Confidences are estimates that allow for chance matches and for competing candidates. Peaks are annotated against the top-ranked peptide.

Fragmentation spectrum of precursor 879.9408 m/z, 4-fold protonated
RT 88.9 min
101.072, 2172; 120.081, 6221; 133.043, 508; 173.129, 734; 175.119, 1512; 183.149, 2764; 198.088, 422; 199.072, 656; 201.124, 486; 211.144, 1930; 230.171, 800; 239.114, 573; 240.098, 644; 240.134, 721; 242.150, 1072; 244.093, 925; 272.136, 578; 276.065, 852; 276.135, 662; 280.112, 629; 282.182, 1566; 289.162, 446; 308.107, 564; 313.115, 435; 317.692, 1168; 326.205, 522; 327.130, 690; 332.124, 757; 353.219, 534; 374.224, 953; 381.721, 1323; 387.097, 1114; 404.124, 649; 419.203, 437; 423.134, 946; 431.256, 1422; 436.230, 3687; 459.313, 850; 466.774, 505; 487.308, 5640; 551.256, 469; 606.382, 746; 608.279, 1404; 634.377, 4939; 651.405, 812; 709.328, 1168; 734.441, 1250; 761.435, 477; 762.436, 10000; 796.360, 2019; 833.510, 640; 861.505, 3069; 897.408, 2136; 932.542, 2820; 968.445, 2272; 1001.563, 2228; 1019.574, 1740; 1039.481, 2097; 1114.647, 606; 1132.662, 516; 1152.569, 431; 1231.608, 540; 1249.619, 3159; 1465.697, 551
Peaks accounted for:
175.119  y1
289.162  y2
436.230  y3
551.256  y4
276.135  y4(2+)
608.279  y5
709.328  y6
796.360  y7
897.408  y8
968.445  y9
1039.481  y10
1152.569  y11
1249.619  y12
1465.697  y14
374.224  b2
487.308  b3
634.377  b4
762.436  b5
861.505  b6
932.542  b7
1019.574  b8
1132.662  b9
272.136  y2-NH3
419.203  y3-NH3
1231.608  y12-H2O
1001.563  b8-H2O
1114.647  b9-H2O
459.313  a3
606.382  a4
734.441  a5
833.510  a6
173.129  internal SL-CO
183.149  internal PL-CO
201.124  internal SL
211.144  internal PL
242.150  internal LQ
244.093  internal QD
276.065  internal DC(cam)
280.112  internal C(cam)F-CO
282.182  internal PLA
308.107  internal C(cam)F
353.219  internal PLAA
404.124  internal QDC(cam)
423.134  internal DC(cam)F
101.072  imm Q
120.081  imm F
133.043  imm C(cam)
230.171  whole tag
Candidate: (tmt)-GSLFQVASLQDC(cam)FLQQSEPLAATSTGDFNR 99%
PTMs: a TMT 6/10/11-plex tag on the N-terminus and carbamidomethylation on C12; Calculated monoisotopic mass: 3515.7194 Da; Error: +4.2 ppm; Explained intensity: 87%; Bond coverage: 21 of 29; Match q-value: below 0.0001; Protein: Thrombospondin-4 (Thbs4, Q9Z1T2); Location: 194-223; Taxon: Mus musculus; Residues the ladder does not order: G1-S2, Q10-Q16, S17-E18

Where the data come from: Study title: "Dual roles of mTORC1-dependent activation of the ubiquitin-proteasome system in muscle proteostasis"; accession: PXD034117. The sample analysed here came from Mus musculus. The protease used was trypsin. Acquired on Q Exactive HF.